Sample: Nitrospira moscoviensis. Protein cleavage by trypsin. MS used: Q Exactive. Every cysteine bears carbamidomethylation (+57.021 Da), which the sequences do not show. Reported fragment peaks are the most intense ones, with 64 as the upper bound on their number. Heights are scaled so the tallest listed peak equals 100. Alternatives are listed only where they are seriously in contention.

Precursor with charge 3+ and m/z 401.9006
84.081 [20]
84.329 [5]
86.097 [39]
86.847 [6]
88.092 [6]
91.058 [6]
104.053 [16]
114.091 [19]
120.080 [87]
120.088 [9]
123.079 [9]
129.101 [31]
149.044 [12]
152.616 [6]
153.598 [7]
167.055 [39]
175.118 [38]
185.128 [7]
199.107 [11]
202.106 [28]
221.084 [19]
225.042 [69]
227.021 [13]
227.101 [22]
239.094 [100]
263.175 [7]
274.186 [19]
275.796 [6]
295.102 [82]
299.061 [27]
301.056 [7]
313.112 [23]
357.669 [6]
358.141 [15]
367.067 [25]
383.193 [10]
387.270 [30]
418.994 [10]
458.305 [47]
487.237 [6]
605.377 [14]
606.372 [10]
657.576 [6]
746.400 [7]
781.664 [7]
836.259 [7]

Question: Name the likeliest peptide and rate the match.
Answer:
- LKPEMFALVR, 0.99

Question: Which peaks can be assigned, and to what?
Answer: 84.081 imm(K-NH3), 86.097 imm(L/I), 104.053 imm(M), 120.080 imm(F), 175.118 y1, 274.186 y2, 358.141 internal PEM, 387.270 y3, 458.305 y4, 605.377 y5